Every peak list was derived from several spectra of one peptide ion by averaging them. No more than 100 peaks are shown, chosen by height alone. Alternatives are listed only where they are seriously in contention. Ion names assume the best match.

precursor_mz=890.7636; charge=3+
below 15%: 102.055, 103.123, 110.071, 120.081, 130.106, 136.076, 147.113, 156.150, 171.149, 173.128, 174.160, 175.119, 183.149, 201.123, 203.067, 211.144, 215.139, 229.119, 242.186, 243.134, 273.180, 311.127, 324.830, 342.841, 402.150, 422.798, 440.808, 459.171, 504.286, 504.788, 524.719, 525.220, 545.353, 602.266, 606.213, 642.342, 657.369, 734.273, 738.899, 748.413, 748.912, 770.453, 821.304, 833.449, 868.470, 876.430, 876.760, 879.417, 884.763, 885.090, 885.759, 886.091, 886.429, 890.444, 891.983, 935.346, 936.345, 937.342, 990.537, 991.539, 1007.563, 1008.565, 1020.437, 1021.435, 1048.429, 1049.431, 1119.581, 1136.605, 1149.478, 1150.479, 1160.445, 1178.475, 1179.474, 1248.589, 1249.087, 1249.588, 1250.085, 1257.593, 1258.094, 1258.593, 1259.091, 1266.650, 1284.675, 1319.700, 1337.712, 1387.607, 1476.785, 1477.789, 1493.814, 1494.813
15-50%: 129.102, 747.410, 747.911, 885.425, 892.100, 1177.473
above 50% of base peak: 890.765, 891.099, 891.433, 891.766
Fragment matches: 175.12: y(1)+ +R | 545.35: y(4)+ +TLR | 273.18: y(4)++ | 1007.56: y(8)+ | 504.29: y(8)++ | 1136.61: y(9)+ +E | 642.34: y(10)++ +F | 1493.81: y(12)+ +PL | 747.41: y(12)++ | 868.47: y(14)++ +LE | 1257.59: y(20)++ | 606.21: b(4)+ | 734.27: b(5)+ +Q | 821.30: b(6)+ +S | 935.35: b(7)+ +N | 1048.43: b(8)+ +L | 524.72: b(8)++ | 1177.47: b(9)+ +E | 1387.61: b(11)+ +PL | 1248.59: b(20)++ | 657.37: y(5)-NH3+ | 770.45: y(6)-NH3+ | 990.54: y(8)-NH3+ | 1119.58: y(9)-NH3+ | 1266.65: y(10)-NH3+ | 1476.79: y(12)-NH3+ | 738.90: y(12)-NH3++ | 402.15: b(6)-H2O++ | 459.17: b(7)-H2O++ | 1160.45: b(9)-NH3+ | 1020.44: a(8)+ | 1149.48: a(9)+ | 884.76: parent-H2O+++ | 885.09: parent-NH3+++ | 890.77: parent+++ | 183.15: PL-CO internal | 211.14: PL internal | 215.14: TL internal | 243.13: LE internal | 102.06: E immonium | 120.08: F immonium | 136.08: Y immonium | 504.79: y(8)++ isotope | 525.22: b(8)++ isotope | 747.91: y(12)++ isotope | 748.41: y(12)++ 2nd isotope | 748.91: y(12)++ 3rd isotope | 885.43: parent-NH3+++ isotope | 885.76: parent-NH3+++ 2nd isotope | 886.09: parent-NH3+++ 3rd isotope | 891.10: parent+++ isotope | 891.43: parent+++ 2nd isotope | 891.77: parent+++ 3rd isotope | 936.35: b(7)+ isotope | 937.34: b(7)+ 2nd isotope | 991.54: y(8)-NH3+ isotope | 1008.57: y(8)+ isotope | 1021.44: a(8)+ isotope | 1049.43: b(8)+ isotope | 1150.48: a(9)+ isotope | 1178.48: b(9)+ isotope | 1179.47: b(9)+ 2nd isotope | 1249.09: b(20)++ isotope | 1249.59: b(20)++ 2nd isotope | 1250.09: b(20)++ 3rd isotope | 1258.09: y(20)++ isotope | 1258.59: y(20)++ 2nd isotope | 1259.09: y(20)++ 3rd isotope | 1477.79: y(12)-NH3+ isotope | 1494.81: y(12)+ isotope
Likeliest peptide: REC[Carbamidomethyl]C[Carbamidomethyl]QSNLEPLFEGYIETLRR
Assignment confidence: secure
Modified residues: carbamidomethylation on C3 and carbamidomethylation on C4 | Formula: C113H180N34O37S2 | Monoisotopic mass: 2669.2690 Da | Explained intensity: 83%

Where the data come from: The sample under study is from Homo sapiens. Fragmentation was carried out by HCD.